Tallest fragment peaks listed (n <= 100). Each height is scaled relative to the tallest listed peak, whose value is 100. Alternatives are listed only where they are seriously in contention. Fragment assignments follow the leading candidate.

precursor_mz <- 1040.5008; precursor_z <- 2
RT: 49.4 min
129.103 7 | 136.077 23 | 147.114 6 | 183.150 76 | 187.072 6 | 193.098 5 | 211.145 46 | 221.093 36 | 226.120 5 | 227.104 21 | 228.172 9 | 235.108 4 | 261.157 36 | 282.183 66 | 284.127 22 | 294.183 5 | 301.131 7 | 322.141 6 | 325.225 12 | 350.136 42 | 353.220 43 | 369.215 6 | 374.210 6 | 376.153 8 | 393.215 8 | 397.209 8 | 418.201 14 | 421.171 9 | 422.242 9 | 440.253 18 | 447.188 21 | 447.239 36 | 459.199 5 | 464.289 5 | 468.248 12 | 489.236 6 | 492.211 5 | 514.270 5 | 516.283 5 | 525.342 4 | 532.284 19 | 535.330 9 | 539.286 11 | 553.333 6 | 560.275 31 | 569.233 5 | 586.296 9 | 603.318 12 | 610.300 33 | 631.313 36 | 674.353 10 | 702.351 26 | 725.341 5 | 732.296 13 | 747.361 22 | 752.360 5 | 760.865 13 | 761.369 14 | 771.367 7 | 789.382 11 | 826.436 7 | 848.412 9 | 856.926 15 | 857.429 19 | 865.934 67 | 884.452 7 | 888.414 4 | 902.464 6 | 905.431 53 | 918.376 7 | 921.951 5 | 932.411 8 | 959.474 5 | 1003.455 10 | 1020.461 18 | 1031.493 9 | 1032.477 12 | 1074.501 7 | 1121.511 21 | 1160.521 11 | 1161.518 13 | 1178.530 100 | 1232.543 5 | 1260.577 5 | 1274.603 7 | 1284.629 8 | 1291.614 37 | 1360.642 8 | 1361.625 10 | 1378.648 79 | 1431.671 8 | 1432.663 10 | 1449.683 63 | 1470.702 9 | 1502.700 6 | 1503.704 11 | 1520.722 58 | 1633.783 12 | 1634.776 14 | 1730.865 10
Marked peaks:
ion	m/z
y1 +K	147.114
y2 +N	261.157
y3 +W	447.239
y4 +Y	610.300
y5 +H	747.361
y6 +T	848.412
y7 +G	905.431
y8 +D	1020.461
y9 +T	1121.511
y10 +G	1178.530
y11 +L	1291.614
y12 +S	1378.648
y13 +A	1449.683
y13^2+	725.341
y14 +A	1520.722
y14^2+	760.865
y16 +PI	1730.865
y16^2+	865.934
b2 +YG	221.093
b3 +E	350.136
b4 +P	447.188
b5 +I	560.275
b6 +A	631.313
b7 +A	702.351
b8 +S	789.382
b9 +L	902.464
b15	1470.702
y1-H2O	129.103
y10-H2O	1160.521
y12-H2O	1360.642
y12-NH3	1361.625
y13-H2O	1431.671
y13-NH3	1432.663
y14-H2O	1502.700
y14-NH3	1503.704
y16-H2O^2+	856.926
b8-H2O	771.367
b9-H2O	884.452
a2	193.098
a3	322.141
a5	532.284
a6	603.318
a7	674.353
parent-H2O^2+	1031.493
int PI-CO	183.150
int GE	187.072
int PI	211.145
int EP	227.104
int PIA	282.183
int GEP	284.127
int HY	301.131
int PIAA	353.220
int GEPI	397.209
int PIAAS	440.253
int GTHY	459.199
imm(Y)	136.077
y14^2+ isotope	761.369
y16-H2O^2+ isotope	857.429
y10-H2O isotope	1161.518
Top hit: YGEPIAASLGTDGTHYWNK
Confidence: 0.99
Competing matches: none
Formula: C94H134N24O30 | Matched intensity: 82% | Organism: Homo sapiens | Measured neutral mass: 2078.987 Da | Order taken from the database: Y1-G2

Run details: This one is from Homo sapiens. Peptide fragmentation: HCD.